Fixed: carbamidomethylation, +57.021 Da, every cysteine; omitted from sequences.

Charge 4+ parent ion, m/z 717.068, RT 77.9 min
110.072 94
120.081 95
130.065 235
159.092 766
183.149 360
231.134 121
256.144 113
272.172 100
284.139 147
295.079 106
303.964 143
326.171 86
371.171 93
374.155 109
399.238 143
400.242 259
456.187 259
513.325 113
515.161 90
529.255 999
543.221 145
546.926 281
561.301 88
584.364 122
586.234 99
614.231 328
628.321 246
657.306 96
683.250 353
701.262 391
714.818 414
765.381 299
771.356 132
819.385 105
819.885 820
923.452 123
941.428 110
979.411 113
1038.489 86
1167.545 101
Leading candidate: M(+15.99)M(+15.99)YGVSPWGDAPIDFENSAHVPCPR - 0.99
Modifications: oxidation on M1 and oxidation on M2
Elemental formula: C125H181N33O39S3
Calculated mass: 2864.2357 Da
Intensity explained: 76%
Bond coverage: 14 of 24
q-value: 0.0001
Observed mass: 2864.243 Da
Fragment annotation: 110.072 [imm. H] | 120.081 [imm. F] | 159.092 [imm. W] | 256.144 [int(PW-CO)] | 272.172 [y2] | 284.139 [int(PW)] | 295.079 [b2] | 326.171 [int(PID)] | 371.171 [int(SPW)] | 456.187 [int(PWGD)] | 515.161 [b4] | 529.255 [y4] | 546.926 [y14+++] | 586.234 [a5] | 614.231 [b5] | 628.321 [y5] | 657.306 [y11++] | 683.250 [b6-H2O] | 701.262 [b6] | 714.818 [y12++] | 765.381 [y6] | 771.356 [y13++] | 819.385 [y7-NH3] | 819.885 [y14++] | 923.452 [y8] | 941.428 [y17++]

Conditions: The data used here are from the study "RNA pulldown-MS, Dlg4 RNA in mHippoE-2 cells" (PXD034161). The biological source of the sample is Mus musculus. Sample conditions: strain: mHippoE-2; material: hippocampal cell line lysate; extract: RNA pulldown, streptavidin-agarose, biotin elution. Cleavage enzyme: trypsin. Run on Q Exactive HF.